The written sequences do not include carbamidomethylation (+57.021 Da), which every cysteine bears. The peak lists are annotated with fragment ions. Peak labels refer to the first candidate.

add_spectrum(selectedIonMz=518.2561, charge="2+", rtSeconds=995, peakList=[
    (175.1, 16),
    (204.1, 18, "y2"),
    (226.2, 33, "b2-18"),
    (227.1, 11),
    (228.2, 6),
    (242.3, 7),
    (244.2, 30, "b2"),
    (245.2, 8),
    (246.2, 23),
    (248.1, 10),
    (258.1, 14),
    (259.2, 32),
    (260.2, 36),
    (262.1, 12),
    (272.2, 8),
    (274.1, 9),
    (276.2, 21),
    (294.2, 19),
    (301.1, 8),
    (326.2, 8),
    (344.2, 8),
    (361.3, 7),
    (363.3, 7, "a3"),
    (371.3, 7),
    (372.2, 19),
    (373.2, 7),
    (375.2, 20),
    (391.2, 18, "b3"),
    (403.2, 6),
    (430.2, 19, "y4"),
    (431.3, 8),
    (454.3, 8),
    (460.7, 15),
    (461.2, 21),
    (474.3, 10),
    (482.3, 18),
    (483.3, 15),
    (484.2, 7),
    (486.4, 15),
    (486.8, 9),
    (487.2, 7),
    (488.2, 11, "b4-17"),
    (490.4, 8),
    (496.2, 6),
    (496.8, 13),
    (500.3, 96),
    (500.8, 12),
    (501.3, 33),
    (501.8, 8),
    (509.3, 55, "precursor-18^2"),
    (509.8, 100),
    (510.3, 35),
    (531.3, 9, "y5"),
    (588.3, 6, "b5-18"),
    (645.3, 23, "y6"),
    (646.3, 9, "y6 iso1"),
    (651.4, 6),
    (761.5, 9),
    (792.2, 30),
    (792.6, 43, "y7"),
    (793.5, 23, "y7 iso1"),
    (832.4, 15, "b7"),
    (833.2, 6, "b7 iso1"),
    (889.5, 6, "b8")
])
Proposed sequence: DKFNTPEGK
Match confidence: 0.99
Not ruled out: nothing close
Chemical formula: C45H70N12O16
Intensity explained: 29%
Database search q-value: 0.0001
Protein: Uncharacterized protein (AB1Y20_008135, A0AB34IW05)
Stretches of unproven order: D1-K2, P6-E7

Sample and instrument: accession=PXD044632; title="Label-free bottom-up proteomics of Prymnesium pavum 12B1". organism=Prymnesium parvum. Digestion of the proteins employed trypsin. The instrument was Orbitrap Fusion, and the fragmentation method was CID. The fragment scans are low resolution (about ±0.5 m/z).